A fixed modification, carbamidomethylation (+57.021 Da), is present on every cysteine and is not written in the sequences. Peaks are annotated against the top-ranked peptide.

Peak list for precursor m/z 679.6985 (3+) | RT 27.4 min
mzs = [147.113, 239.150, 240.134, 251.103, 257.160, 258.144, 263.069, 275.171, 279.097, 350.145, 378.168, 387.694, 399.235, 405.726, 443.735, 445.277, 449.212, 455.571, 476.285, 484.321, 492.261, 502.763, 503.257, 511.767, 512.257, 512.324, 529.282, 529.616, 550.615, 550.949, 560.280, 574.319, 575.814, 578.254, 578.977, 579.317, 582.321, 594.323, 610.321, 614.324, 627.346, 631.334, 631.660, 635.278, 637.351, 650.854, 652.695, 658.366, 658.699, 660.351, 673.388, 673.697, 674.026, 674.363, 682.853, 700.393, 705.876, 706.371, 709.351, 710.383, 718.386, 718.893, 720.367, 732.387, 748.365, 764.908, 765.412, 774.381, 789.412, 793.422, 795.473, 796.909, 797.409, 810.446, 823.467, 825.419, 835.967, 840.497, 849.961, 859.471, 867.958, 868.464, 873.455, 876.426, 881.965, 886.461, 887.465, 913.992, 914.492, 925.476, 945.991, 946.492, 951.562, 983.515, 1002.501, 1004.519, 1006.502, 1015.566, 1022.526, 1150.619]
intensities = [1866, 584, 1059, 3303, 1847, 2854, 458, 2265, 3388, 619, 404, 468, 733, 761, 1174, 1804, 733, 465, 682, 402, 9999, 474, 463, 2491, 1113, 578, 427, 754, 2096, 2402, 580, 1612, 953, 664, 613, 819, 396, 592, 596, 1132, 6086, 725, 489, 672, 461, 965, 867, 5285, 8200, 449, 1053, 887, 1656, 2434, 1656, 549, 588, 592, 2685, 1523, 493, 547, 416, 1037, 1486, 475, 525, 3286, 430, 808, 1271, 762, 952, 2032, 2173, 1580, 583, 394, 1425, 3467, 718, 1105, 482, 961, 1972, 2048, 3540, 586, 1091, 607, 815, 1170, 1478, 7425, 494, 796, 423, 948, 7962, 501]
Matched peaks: {"y1": 147.11, "y2-H2O": 257.16, "y2-NH3": 258.14, "y2": 275.17, "internal-PDH": 350.15, "b6^2": 387.69, "b3": 399.24, "y7^2": 405.73, "y4": 445.28, "internal-PDHV": 449.21, "a4": 484.32, "y9-H2O^2": 502.76, "y9-NH3^2": 503.26, "y9^2": 511.77, "b4": 512.32, "y5": 574.32, "y10^2": 575.81, "internal-PDHVE": 578.25, "b5-NH3": 610.32, "b10^2": 614.32, "b5": 627.35, "internal-PDHVEG": 635.28, "precursor-CH4SO^3": 658.37, "precursor-CH4SO^3 iso1": 658.70, "y6": 673.39, "precursor-H2O^3": 673.70, "precursor-NH3^3": 674.03, "precursor-NH3^3 iso1": 674.36, "b11^2": 682.85, "y12^2": 705.88, "b6-CH4SO": 710.38, "b12^2": 732.39, "b6": 774.38, "y7-NH3": 793.42, "b13^2": 796.91, "b13^2 iso1": 797.41, "y7": 810.45, "b7-CH4SO": 823.47, "b14^2": 825.42, "a7": 859.47, "y15-NH3^2": 867.96, "y15-NH3^2 iso1": 868.46, "b15-NH3^2": 873.46, "b15^2": 881.97, "b7": 887.47, "y8": 925.48, "b16^2": 945.99, "b16^2 iso1": 946.49, "b8-CH4SO": 951.56, "y9-H2O": 1004.52, "b8": 1015.57, "y9": 1022.53, "y10": 1150.62}
Candidates:
#1 REIIDM[+15.9949]IKPDHVEGIQK, 99%
Chemical formula: C88H149N25O28S
Error: +0.6 ppm
Intensity explained: 60%
Protein: Kinectin (Ktn1, Q61595)
Location: 252-268
Taxon: Mus musculus

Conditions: The sample material stems from Mus musculus. Conditions of this sample: strain: B16F10; material: cells; genotype: stable expression of TurboID-MFN2; extract: streptavidin pull-down of biotinylated proteins. Proteins were proteolysed with trypsin. The measurements used Q Exactive as the mass spectrometer and HCD for fragmentation.